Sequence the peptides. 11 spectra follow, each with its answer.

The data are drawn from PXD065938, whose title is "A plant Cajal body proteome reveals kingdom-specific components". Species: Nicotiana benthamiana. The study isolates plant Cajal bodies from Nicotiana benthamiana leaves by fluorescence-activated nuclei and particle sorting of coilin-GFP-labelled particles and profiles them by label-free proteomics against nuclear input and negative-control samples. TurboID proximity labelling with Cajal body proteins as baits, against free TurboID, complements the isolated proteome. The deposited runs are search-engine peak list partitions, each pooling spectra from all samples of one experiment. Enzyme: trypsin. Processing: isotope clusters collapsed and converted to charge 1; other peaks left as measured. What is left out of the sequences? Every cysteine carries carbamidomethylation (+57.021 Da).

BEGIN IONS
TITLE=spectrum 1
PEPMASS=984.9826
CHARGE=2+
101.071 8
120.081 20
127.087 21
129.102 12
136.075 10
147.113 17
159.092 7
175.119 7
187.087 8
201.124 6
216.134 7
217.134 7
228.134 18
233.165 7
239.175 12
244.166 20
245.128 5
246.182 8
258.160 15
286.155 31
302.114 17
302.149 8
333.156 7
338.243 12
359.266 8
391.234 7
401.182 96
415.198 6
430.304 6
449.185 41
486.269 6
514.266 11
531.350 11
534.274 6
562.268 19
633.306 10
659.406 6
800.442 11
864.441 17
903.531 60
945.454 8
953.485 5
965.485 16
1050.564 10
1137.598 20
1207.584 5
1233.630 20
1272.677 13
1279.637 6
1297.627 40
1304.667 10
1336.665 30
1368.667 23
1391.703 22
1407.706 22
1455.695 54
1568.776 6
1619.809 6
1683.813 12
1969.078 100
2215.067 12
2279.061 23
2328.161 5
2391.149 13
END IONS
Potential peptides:
1) VWDISACSM[+15.9949]PFQTALVK (high)
Labelled peaks:
* 101.071 = imm(Q)
* 120.081 = imm(F)
* 129.102 = y1-H2O
* 147.113 = y1
* 159.092 = imm(W)
* 201.124 = internal IS
* 217.134 = internal PF-CO
* 245.128 = internal PF
* 246.182 = y2
* 258.160 = a2
* 286.155 = b2
* 302.114 = internal WD
* 359.266 = y3
* 401.182 = b3
* 415.198 = internal WDI
* 430.304 = y4
* 486.269 = a4
* 514.266 = b4
* 531.350 = y5
* 659.406 = y6
* 903.531 = y8
* 1050.564 = y9
* 1137.598 = y10
* 1233.630 = y11-CH4SO
* 1297.627 = y11
* 1304.667 = y12-CH4SO
* 1368.667 = y12
* 1391.703 = y13-CH4SO
* 1455.695 = y13
* 1568.776 = y14
* 1619.809 = y15-CH4SO
* 1683.813 = y15

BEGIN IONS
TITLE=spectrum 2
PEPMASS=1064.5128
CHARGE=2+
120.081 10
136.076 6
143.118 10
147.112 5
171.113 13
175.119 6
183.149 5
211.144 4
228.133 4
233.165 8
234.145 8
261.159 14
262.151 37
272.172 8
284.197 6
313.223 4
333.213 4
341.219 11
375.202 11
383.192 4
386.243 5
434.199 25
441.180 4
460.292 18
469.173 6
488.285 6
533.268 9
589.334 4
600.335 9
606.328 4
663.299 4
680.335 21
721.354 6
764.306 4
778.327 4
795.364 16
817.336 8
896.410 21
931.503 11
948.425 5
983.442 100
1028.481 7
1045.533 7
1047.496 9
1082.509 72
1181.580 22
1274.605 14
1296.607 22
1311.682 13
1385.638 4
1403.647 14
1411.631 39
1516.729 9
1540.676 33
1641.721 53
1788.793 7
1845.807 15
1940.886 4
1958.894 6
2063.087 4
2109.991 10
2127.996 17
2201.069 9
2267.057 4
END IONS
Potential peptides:
1) IFYSTLENDNPLDCIVSK (fairly high)
Labelled peaks:
* 120.081 = imm(F)
* 136.076 = imm(Y)
* 147.112 = y1
* 233.165 = a2
* 234.145 = y2
* 261.159 = b2
* 333.213 = y3
* 606.328 = y5
* 721.354 = y6
* 1045.533 = y9
* 1274.605 = y11
* 1385.638 = y12-H2O
* 1403.647 = y12
* 1516.729 = y13

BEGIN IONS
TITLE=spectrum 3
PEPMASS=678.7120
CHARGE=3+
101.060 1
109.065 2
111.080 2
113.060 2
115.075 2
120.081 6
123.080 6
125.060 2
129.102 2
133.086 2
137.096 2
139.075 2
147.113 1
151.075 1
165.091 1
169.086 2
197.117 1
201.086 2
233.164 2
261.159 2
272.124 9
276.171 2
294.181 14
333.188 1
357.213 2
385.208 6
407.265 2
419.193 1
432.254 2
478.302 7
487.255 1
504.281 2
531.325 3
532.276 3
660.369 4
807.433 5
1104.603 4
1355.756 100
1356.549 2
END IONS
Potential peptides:
1) LFTLINDLPTVFEVVTGR (fairly high)
Labelled peaks:
* 120.081 = imm(F)
* 233.164 = a2
* 261.159 = b2
* 333.188 = y3
* 432.254 = y4
* 504.281 = y9^2
* 531.325 = y5
* 660.369 = y6
* 807.433 = y7
* 1104.603 = y10

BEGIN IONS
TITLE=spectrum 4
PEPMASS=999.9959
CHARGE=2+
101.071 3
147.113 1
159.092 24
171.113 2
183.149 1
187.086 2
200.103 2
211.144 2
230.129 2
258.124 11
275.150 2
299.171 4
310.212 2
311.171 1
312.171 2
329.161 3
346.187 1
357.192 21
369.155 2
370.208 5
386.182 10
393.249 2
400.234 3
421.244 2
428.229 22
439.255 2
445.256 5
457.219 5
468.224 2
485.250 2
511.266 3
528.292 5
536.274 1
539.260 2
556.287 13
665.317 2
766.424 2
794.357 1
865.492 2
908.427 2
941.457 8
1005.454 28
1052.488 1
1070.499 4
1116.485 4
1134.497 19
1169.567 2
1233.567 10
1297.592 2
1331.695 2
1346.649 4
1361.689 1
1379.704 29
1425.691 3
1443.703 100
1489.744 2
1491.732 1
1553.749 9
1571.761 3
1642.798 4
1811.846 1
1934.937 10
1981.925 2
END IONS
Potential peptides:
1) VAWAQPLVEPNEEEM[+15.9949]LK (high)
Labelled peaks:
* 101.071 = imm(Q)
* 147.113 = y1
* 159.092 = imm(W)
* 171.113 = b2
* 183.149 = internal PL-CO
* 200.103 = internal AQ
* 211.144 = internal PL
* 230.129 = internal AW-CO
* 258.124 = internal AW
* 310.212 = internal PLV
* 329.161 = internal AWA
* 357.192 = b3
* 386.182 = internal WAQ
* 400.234 = a4
* 428.229 = b4
* 439.255 = internal PLVE
* 457.219 = internal AWAQ
* 528.292 = a5
* 536.274 = y4
* 539.260 = b5-NH3
* 556.287 = b5
* 665.317 = y5
* 766.424 = b7
* 794.357 = y6
* 865.492 = b8
* 941.457 = y16-H2O^2
* 1005.454 = y8
* 1070.499 = y9-CH4SO
* 1116.485 = y9-H2O
* 1134.497 = y9
* 1169.567 = y10-CH4SO
* 1233.567 = y10
* 1346.649 = y11
* 1379.704 = y12-CH4SO
* 1425.691 = y12-H2O
* 1443.703 = y12
* 1553.749 = y13-H2O
* 1571.761 = y13
* 1642.798 = y14
* 1811.846 = y15-NH3

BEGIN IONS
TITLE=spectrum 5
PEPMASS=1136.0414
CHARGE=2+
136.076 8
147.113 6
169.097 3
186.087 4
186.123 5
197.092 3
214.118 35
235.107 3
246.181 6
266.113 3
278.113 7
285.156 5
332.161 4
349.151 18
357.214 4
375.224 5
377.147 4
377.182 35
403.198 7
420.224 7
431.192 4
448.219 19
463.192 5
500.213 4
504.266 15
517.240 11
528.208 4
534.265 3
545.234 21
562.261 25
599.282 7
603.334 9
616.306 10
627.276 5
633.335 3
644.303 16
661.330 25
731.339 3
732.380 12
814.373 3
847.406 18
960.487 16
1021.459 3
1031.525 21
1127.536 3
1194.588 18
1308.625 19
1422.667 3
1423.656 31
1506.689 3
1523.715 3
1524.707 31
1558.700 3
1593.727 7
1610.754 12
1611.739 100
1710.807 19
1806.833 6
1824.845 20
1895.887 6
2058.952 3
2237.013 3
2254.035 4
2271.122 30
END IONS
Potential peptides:
1) VNYANVSTNNYALDEVEEVK (high)
Labelled peaks:
* 136.076 = imm(Y)
* 147.113 = y1
* 186.087 = internal AN
* 186.123 = a2
* 197.092 = b2-NH3
* 214.118 = b2
* 235.107 = internal YA
* 246.181 = y2
* 278.113 = internal NY
* 285.156 = internal ANV
* 349.151 = internal NYA
* 357.214 = y3-H2O
* 375.224 = y3
* 377.182 = b3
* 420.224 = a4
* 431.192 = b4-NH3
* 448.219 = b4
* 463.192 = internal NYAN
* 504.266 = y4
* 534.265 = a5
* 545.234 = b5-NH3
* 562.261 = b5
* 603.334 = y5
* 633.335 = a6
* 644.303 = b6-NH3
* 661.330 = b6
* 731.339 = b7-NH3
* 732.380 = y6
* 847.406 = y7
* 960.487 = y8
* 1031.525 = y9
* 1127.536 = precursor-NH3^2
* 1194.588 = y10
* 1308.625 = y11
* 1422.667 = y12
* 1506.689 = y13-NH3
* 1523.715 = y13
* 1593.727 = y14-NH3
* 1610.754 = y14
* 1806.833 = y16-NH3

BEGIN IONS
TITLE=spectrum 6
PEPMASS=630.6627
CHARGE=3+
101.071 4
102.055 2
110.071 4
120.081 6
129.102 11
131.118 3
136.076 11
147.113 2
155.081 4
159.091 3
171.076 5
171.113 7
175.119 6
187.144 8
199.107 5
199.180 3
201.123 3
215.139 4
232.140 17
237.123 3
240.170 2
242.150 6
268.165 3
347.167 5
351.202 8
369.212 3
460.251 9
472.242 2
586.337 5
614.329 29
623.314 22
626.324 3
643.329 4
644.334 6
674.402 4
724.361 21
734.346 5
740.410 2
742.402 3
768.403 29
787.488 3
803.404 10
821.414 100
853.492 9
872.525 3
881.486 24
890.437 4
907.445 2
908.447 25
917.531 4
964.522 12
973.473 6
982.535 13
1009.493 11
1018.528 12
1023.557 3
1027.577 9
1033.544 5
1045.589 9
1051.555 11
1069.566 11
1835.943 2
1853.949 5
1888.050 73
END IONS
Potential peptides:
1) KGEWLPGLTSPTYLDGR (high)
Labelled peaks:
* 102.055 = imm(E)
* 136.076 = imm(Y)
* 155.081 = internal PG
* 159.091 = imm(W)
* 171.113 = internal GL
* 175.119 = y1
* 187.144 = internal LT-CO
* 199.107 = internal PT
* 215.139 = internal LT
* 232.140 = y2
* 268.165 = internal LPG
* 347.167 = y3
* 369.212 = internal PGLT
* 460.251 = y4
* 586.337 = a5
* 614.329 = b5
* 623.314 = y5
* 724.361 = y6
* 740.410 = a7
* 768.403 = b7
* 803.404 = y7-H2O
* 821.414 = y7
* 853.492 = a8
* 881.486 = b8
* 890.437 = y8-H2O
* 908.447 = y8
* 964.522 = b9-H2O
* 982.535 = b9
* 1009.493 = y9
* 1051.555 = b10-H2O
* 1069.566 = b10

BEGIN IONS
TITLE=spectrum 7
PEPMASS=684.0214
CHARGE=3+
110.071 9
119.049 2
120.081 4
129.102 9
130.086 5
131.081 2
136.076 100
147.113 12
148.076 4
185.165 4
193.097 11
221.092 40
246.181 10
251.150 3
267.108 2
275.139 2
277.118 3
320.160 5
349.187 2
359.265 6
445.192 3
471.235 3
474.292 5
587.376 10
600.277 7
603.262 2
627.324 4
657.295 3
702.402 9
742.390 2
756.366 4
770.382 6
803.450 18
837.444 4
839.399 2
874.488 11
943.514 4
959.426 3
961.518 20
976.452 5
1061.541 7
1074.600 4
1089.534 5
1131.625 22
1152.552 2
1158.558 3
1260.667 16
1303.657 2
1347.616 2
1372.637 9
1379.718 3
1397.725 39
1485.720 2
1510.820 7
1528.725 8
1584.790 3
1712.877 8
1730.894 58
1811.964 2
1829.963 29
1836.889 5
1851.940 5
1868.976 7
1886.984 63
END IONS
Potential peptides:
1) YGVGYLHEGLSATDLDIVK (high)
Labelled peaks:
* 110.071 = imm(H)
* 129.102 = y1-H2O
* 130.086 = y1-NH3
* 136.076 = imm(Y)
* 147.113 = y1
* 193.097 = a2
* 221.092 = b2
* 246.181 = y2
* 251.150 = internal LH
* 267.108 = internal HE
* 320.160 = b3
* 359.265 = y3
* 445.192 = internal TDLD
* 471.235 = internal GYLH
* 474.292 = y4
* 587.376 = y5
* 702.402 = y6
* 803.450 = y7
* 837.444 = y15^2
* 874.488 = y8
* 943.514 = y9-H2O
* 961.518 = y9
* 976.452 = b9
* 1061.541 = a10
* 1074.600 = y10
* 1089.534 = b10
* 1131.625 = y11
* 1158.558 = b11-H2O
* 1260.667 = y12
* 1379.718 = y13-H2O
* 1397.725 = y13
* 1510.820 = y14
* 1712.877 = y16-H2O
* 1730.894 = y16
* 1811.964 = y17-H2O
* 1829.963 = y17
* 1868.976 = y18-H2O
* 1886.984 = y18

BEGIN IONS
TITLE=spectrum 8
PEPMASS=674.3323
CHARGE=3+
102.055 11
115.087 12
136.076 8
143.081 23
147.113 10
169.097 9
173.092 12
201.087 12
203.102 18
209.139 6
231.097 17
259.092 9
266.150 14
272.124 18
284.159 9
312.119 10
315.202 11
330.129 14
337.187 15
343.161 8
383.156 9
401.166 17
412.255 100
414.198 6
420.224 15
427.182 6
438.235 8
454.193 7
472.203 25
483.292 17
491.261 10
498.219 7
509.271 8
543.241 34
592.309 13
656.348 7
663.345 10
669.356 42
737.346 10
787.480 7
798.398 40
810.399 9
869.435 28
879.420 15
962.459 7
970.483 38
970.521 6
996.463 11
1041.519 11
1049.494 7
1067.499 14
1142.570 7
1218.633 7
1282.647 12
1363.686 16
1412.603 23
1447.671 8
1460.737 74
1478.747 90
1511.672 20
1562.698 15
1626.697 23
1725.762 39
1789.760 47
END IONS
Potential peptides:
1) AAEEAAPPAATATAEGEAPPAK (high)
Labelled peaks:
* 102.055 = imm(E)
* 115.087 = a2
* 143.081 = b2
* 147.113 = y1
* 169.097 = internal AP
* 173.092 = internal AT
* 201.087 = internal AE
* 231.097 = internal EE-CO
* 259.092 = internal EE
* 266.150 = internal APP
* 272.124 = b3
* 312.119 = internal AEE-H2O
* 315.202 = y3
* 330.129 = internal AEE
* 337.187 = internal AAPP
* 383.156 = b4-H2O
* 401.166 = b4
* 412.255 = y4
* 438.235 = internal PPAAT
* 454.193 = b5-H2O
* 472.203 = b5
* 483.292 = y5
* 509.271 = internal PPAATA
* 543.241 = b6
* 669.356 = y7
* 737.346 = b8
* 798.398 = y8
* 869.435 = y9
* 879.420 = b10
* 962.459 = b11-H2O
* 970.483 = y10
* 1041.519 = y11
* 1142.570 = y12
* 1363.686 = y15-H2O
* 1460.737 = y16-H2O
* 1478.747 = y16

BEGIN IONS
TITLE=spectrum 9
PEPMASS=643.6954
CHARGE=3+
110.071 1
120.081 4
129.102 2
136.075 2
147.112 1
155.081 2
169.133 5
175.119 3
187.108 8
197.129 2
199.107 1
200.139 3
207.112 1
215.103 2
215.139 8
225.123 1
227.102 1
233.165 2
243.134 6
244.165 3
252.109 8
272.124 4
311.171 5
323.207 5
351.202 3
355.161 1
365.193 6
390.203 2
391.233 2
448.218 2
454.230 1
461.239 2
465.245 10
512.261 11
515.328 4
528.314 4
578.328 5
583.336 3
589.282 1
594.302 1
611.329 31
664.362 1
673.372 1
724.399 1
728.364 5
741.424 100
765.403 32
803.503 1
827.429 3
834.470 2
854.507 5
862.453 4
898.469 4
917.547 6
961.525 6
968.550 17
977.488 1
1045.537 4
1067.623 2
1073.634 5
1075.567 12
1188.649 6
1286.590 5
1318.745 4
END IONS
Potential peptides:
1) NHLFVPGPVNIPEQVLR (high)
Labelled peaks:
* 110.071 = imm(H)
* 120.081 = imm(F)
* 155.081 = internal PG
* 169.133 = internal VP-CO
* 175.119 = y1
* 197.129 = internal VP
* 199.107 = internal PE-CO
* 227.102 = internal PE
* 252.109 = b2
* 311.171 = internal PVN
* 351.202 = internal VPGP
* 355.161 = internal PEQ
* 365.193 = b3
* 454.230 = internal NIPE
* 465.245 = internal PGPVN
* 512.261 = b4
* 515.328 = y4
* 578.328 = internal PGPVNI
* 583.336 = a5
* 594.302 = b5-NH3
* 611.329 = b5
* 724.399 = y6-NH3
* 741.424 = y6
* 765.403 = b7
* 854.507 = y7
* 862.453 = b8
* 961.525 = b9
* 968.550 = y8
* 1067.623 = y9
* 1075.567 = b10
* 1188.649 = b11
* 1318.745 = y12

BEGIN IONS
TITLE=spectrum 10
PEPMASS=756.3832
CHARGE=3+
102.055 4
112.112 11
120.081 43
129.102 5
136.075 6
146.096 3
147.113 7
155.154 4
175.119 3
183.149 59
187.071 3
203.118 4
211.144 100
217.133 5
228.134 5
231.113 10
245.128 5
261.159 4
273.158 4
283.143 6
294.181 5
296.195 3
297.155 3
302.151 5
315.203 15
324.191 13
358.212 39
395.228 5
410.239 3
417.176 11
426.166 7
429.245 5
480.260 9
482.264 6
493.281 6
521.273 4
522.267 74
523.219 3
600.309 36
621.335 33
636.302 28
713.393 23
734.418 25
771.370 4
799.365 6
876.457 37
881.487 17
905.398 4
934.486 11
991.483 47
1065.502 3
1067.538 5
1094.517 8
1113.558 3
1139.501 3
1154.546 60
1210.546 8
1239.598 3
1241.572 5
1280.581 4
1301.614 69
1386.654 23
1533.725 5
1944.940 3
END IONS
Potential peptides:
1) [-17.0265]-QLVASGKPDSFSGEFLVPSYR (high)
Labelled peaks:
* 102.055 = imm(E)
* 120.081 = imm(F)
* 136.075 = imm(Y)
* 175.119 = y1
* 296.195 = a3
* 324.191 = b3
* 395.228 = b4
* 482.264 = b5
* 521.273 = b6-H2O
* 522.267 = y4
* 621.335 = y5
* 734.418 = y6
* 881.487 = y7
* 1113.558 = b11
* 1239.598 = b13-H2O
* 1386.654 = b14
* 1533.725 = b15

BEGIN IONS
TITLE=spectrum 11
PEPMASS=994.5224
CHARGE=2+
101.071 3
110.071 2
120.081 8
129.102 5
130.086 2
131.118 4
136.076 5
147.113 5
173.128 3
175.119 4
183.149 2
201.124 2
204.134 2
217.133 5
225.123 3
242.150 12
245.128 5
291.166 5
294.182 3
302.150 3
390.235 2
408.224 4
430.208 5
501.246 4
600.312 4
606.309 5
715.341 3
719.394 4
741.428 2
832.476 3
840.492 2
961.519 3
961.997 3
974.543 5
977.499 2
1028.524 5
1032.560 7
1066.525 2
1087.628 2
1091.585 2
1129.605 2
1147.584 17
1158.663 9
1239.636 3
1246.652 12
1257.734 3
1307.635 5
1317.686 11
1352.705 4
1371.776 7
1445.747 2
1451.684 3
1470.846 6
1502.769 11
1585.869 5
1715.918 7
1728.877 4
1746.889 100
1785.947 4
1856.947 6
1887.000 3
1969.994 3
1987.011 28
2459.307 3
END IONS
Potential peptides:
1) IQPFGQAVDAEILTDVSGK (high)
Labelled peaks:
* 101.071 = imm(Q)
* 120.081 = imm(F)
* 129.102 = y1-H2O
* 130.086 = y1-NH3
* 147.113 = y1
* 204.134 = y2
* 217.133 = internal PF-CO
* 225.123 = b2-NH3
* 242.150 = b2
* 245.128 = internal PF
* 291.166 = y3
* 302.150 = internal PFG
* 390.235 = y4
* 430.208 = internal QPFG
* 501.246 = internal PFGQA
* 600.312 = internal PFGQAV
* 606.309 = y6
* 719.394 = y7
* 832.476 = y8
* 961.519 = y9
* 1032.560 = y10
* 1147.584 = y11
* 1246.652 = y12
* 1317.686 = y13
* 1445.747 = y14
* 1502.769 = y15
* 1728.877 = y17-H2O
* 1746.889 = y17
* 1856.947 = y18-H2O